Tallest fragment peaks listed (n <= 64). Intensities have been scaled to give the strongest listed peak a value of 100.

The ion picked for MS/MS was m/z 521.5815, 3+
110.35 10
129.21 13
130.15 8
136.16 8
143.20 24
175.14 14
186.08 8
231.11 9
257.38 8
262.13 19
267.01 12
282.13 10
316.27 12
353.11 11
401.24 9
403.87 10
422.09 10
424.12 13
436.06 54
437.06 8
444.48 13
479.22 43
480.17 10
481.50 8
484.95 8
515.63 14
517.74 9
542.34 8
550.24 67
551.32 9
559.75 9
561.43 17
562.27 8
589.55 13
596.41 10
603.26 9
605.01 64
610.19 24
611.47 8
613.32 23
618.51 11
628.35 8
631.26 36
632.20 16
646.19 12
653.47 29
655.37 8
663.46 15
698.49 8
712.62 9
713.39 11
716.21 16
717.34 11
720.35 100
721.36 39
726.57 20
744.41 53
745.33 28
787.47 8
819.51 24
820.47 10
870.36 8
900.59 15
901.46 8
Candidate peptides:
#1 GHSYDALVGLAGC[Carbamidomethyl]DK, probability 0.99
Formula: C66H103N19O23S; Calculated mass: 1561.7195 Da; Error: +2.0 ppm; Matched intensity: 47%; Bonds covered: 9 of 14; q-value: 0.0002; Stretches of unproven order: G1-S3, D5-A6, G12-C13, D14-K15
Fragment annotation: [(262.13, "y2+"), (479.22, "y4+"), (550.24, "y5+"), (663.46, "y6+"), (720.35, "y7+"), (819.51, "y8+"), (559.75, "y11++"), (282.13, "b3+"), (631.26, "b6+"), (316.27, "b6++"), (744.41, "b7+"), (603.26, "a6+"), (422.09, "y3+ or b8++"), (515.63, "precursor-H2O+++"), (136.16, "immonium Y"), (480.17, "y4+ iso1"), (551.32, "y5+ iso1"), (632.20, "b6+ iso1"), (721.36, "y7+ iso1"), (745.33, "b7+ iso1"), (820.47, "y8+ iso1")]

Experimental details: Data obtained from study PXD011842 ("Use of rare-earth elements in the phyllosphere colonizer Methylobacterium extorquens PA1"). The specimen is from Methylorubrum extorquens PA1. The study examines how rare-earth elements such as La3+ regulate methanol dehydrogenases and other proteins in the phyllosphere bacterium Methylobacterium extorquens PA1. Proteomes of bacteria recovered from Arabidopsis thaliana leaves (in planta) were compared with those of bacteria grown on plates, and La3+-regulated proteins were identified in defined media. Sample conditions: strain: PA1; material: bacterial cells. Enzymatic digestion was performed using trypsin. The peptide ions were fragmented by HCD; the mass spectrometer was Orbitrap Fusion. The fragment scans are low resolution (about ±0.5 m/z).